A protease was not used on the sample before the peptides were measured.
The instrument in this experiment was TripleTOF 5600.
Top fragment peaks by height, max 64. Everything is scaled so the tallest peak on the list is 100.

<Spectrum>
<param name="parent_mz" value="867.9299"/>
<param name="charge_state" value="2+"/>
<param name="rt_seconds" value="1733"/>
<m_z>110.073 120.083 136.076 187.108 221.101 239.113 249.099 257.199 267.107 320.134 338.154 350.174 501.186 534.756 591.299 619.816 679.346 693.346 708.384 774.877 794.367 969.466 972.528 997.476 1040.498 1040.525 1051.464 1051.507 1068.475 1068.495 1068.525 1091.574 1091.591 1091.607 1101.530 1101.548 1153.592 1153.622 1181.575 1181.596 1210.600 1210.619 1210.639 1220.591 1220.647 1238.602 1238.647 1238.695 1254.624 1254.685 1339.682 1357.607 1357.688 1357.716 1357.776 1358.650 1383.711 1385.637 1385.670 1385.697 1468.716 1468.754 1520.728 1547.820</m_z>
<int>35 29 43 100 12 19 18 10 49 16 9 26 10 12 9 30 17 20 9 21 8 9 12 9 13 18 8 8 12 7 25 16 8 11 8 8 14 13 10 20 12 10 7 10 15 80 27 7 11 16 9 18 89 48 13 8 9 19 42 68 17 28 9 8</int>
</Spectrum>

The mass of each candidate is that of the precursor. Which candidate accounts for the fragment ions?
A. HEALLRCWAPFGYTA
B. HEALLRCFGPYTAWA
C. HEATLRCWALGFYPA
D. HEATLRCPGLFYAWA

C, HEATLRCWALGFYPA. Match counts for b and y ions: 3 for A, 3 for B, 16 for C and 4 for D.

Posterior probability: 99%
Peak identities: 110.073 [imm H] | 120.083 [imm F] | 136.076 [imm Y] | 187.108 [y_2] | 239.113 [a_2] | 249.099 [b_2-H2O] | 267.107 [b_2] | 320.134 [b_3-H2O] | 338.154 [b_3] | 350.174 [y_3] | 534.756 [b_9²⁺] | 591.299 [b_10²⁺] | 619.816 [b_11²⁺] | 693.346 [b_12²⁺] | 708.384 [b_6] | 774.877 [b_13²⁺] | 794.367 [b_7-NH3] | 969.466 [a_8] | 997.476 [b_8] | 1040.525 [a_9] | 1051.464 [b_9-NH3] | 1068.495 [b_9] | 1153.592 [a_10] | 1181.596 [b_10] | 1210.619 [a_11] | 1220.591 [b_11-H2O] | 1238.602 [b_11] | 1357.688 [a_12] | 1385.670 [b_12] | 1468.754 [y_13]